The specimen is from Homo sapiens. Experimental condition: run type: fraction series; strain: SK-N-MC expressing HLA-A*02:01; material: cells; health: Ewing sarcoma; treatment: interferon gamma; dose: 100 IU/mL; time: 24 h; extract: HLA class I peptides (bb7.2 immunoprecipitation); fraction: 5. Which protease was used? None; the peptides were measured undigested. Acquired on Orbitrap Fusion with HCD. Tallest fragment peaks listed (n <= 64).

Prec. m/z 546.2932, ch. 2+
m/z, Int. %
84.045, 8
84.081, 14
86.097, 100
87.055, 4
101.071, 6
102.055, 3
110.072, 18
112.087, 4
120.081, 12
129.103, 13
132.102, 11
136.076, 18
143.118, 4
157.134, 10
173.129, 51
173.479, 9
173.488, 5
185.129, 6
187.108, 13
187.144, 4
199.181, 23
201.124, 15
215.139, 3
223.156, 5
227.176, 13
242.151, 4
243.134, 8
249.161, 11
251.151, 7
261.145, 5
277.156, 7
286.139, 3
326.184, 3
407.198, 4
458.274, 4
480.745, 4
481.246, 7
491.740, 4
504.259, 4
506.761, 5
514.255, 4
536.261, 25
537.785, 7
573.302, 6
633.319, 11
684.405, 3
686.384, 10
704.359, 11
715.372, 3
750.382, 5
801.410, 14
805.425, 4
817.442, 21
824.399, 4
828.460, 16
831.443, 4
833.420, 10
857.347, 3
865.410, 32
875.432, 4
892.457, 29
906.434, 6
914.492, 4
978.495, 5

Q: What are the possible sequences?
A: LLDSRVM(ox)EL
P(correct): 0.99
Other candidates: none

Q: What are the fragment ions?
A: 132.102 y1 +L, 261.145 y2 +E, 750.382 y6, 865.410 y7 +D, 978.495 y8 +L, 227.176 b2 +LL, 684.405 b6, 831.443 b7 +M(ox), 480.745 b8^2 +E, 243.134 y2-H2O, 801.410 y7-CH4SO, 914.492 y8-CH4SO, 199.181 a2, 537.785 parent-NH3^2, 84.045 imm E-H2O, 86.097 imm L/I, 102.055 imm E, 112.087 imm R-NH3
Likely co-fragmented peptide: SLSERIM(ox)QL [z=2] - 201.124 b2, 407.198 y3, 573.302 b5, 686.384 b6, 805.425 y6, 833.420 b7, 892.457 y7